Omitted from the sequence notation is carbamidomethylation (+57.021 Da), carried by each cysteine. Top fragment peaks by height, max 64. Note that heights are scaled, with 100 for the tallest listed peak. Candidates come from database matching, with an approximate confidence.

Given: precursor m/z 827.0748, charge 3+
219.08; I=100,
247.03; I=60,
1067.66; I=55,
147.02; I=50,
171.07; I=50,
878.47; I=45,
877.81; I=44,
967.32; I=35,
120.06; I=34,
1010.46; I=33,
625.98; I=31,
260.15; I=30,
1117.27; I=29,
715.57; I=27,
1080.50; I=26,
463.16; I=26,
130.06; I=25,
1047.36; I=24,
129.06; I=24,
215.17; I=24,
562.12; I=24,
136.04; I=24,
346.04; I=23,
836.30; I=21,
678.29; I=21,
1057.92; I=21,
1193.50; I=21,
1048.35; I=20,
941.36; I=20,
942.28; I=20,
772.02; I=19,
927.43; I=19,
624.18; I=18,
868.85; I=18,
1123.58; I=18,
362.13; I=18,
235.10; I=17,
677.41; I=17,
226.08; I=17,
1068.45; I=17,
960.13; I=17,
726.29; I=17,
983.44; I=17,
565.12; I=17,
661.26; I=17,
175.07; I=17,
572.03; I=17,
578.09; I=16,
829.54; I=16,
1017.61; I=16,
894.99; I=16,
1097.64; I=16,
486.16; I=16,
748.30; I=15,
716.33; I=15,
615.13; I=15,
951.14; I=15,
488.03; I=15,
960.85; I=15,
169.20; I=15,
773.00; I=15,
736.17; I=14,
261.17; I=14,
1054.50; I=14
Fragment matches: 147.02 [y1 +K] | 175.07 [y3++ +TT] | 678.29 [y6 +TID] | 836.30 [y8 +SA] | 967.32 [y9 +M] | 1080.50 [y10 +L] | 1193.50 [y11 +I] | 715.57 [y13++ +HV] | 772.02 [y14++ +L] | 829.54 [y15++ +D] | 877.81 [y16++ +P] | 1010.46 [y18++ +TY] | 1067.66 [y19++ +D] | 1117.27 [y20++ +V] | 247.03 [b2 +DM] | 346.04 [b3 +V] | 562.12 [b5 +DT] | 129.06 [y1-H2O] | 661.26 [y6-NH3] | 219.08 [a2] | 136.04 [immonium Y]
Peptide: DMVDTYPDLHVILMSATIDTTK, probability 0.99
Elemental formula: C108H175N25O37S2
Precursor mass error: +0.1 ppm
Matched intensity: 44%
Backbone bonds with an ion: 15 of 21
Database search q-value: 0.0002
Protein match: Dosage compensation regulator mle (mle, P24785)
Measured neutral mass: 2478.203 Da
Order taken from the database: D1-M2, H10-V11, S15-A16, T17-D19

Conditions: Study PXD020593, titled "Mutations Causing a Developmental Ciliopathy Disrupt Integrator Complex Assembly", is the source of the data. Species listed for the study: Drosophila melanogaster and Homo sapiens. Digestion enzyme: trypsin. Run on Orbitrap Fusion. Fragment tolerance: 0.5 m/z.